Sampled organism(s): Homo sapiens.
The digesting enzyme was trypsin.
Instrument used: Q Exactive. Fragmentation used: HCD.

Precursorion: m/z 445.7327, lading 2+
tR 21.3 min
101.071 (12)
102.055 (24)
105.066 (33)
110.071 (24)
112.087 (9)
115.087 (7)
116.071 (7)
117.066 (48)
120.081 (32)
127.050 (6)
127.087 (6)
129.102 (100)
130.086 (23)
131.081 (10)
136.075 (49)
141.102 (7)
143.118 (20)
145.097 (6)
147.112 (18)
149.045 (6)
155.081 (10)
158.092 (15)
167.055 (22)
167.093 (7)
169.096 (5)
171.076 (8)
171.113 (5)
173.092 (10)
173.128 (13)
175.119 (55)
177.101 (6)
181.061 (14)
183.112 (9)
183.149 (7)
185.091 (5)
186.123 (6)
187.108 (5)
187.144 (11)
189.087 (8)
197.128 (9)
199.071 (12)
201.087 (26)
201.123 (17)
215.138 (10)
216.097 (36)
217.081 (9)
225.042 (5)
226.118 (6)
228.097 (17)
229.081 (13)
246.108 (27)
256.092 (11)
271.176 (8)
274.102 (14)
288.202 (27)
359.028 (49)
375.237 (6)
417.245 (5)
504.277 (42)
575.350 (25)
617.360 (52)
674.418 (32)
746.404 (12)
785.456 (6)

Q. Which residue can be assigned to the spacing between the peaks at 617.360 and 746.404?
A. A residue mass of 129.043, that of glutamate (E), matches the observed gap of 129.044.

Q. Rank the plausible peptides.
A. (cam)-SEISELR
Chance of being right: 85%

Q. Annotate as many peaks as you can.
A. 175.12: y1; 288.20: y2; 417.25: y3; 504.28: y4; 617.36: y5; 746.40: y6; 274.10: b2; 158.09: y1-NH3; 271.18: y2-NH3; 256.09: b2-H2O; 117.07: a1; 246.11: a2; 102.06: imm(E); 112.09: imm(R-NH3)

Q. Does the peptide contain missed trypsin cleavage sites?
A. None present.